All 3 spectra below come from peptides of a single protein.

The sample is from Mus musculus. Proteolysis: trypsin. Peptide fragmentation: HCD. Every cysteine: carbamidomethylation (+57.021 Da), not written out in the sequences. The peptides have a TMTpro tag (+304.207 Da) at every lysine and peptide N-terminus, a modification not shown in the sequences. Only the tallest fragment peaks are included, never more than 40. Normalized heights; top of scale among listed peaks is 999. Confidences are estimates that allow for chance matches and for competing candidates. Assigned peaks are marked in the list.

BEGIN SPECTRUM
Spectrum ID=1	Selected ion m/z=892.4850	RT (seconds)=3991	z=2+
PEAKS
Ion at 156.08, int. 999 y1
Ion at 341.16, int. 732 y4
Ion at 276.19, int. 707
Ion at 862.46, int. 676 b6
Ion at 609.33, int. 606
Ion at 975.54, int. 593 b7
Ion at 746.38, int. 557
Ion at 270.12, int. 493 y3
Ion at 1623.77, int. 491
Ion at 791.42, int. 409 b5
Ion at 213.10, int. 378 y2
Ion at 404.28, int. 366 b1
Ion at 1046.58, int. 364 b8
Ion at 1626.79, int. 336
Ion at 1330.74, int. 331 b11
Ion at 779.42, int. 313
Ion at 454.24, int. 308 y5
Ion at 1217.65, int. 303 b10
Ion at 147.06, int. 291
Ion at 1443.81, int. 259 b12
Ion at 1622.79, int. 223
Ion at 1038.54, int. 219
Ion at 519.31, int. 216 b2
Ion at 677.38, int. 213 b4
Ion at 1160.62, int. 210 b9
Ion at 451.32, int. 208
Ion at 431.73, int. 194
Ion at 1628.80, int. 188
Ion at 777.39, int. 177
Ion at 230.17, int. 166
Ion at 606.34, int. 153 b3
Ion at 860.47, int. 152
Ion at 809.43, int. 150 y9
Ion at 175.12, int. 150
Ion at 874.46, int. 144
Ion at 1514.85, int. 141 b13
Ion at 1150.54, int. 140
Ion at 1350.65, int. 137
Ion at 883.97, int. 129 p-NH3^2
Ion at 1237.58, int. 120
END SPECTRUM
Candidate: VDSANALANGLIAGGH, 99%

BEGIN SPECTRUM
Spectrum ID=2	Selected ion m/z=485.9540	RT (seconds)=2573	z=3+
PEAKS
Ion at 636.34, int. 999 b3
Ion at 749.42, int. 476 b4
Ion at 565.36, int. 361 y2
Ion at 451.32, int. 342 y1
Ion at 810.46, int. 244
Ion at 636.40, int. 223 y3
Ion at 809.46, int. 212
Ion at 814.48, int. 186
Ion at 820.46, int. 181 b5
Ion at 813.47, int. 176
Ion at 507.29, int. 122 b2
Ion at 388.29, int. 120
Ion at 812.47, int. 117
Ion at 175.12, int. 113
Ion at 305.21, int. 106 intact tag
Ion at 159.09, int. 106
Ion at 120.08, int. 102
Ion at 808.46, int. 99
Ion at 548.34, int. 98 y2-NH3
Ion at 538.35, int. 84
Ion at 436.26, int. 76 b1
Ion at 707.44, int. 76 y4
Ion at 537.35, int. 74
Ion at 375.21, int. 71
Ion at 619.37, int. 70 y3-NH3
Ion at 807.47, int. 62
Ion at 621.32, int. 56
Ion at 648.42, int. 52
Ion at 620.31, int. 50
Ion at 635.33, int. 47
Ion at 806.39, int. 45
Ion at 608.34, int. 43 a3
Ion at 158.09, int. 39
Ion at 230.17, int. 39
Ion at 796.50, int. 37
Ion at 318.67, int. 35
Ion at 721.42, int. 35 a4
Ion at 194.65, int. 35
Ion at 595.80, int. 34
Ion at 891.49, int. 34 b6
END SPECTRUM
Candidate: MAELAANK, 99%

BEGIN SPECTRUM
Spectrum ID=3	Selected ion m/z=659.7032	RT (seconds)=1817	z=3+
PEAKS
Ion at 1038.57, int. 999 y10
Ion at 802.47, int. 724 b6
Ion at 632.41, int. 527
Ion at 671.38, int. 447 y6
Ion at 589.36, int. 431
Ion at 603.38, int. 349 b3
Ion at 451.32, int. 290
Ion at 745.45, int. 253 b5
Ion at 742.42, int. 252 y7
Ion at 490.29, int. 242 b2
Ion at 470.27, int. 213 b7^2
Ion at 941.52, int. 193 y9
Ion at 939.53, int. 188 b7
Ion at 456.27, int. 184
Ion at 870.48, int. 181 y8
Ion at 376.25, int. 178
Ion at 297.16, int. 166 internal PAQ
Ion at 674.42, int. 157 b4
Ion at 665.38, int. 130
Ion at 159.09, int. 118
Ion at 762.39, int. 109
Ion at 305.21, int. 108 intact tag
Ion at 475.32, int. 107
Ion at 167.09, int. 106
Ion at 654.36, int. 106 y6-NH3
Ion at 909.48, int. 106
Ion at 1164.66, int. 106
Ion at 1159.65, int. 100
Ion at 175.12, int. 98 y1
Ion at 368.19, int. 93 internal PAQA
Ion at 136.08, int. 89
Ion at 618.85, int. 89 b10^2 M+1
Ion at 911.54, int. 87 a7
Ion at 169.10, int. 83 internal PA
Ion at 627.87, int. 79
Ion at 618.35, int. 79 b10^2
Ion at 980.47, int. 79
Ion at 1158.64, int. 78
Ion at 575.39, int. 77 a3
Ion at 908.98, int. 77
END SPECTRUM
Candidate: NALAAGHPAQAPAINTR, 98%

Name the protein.
Spectrin beta chain (Sptbn2, Q68FG2).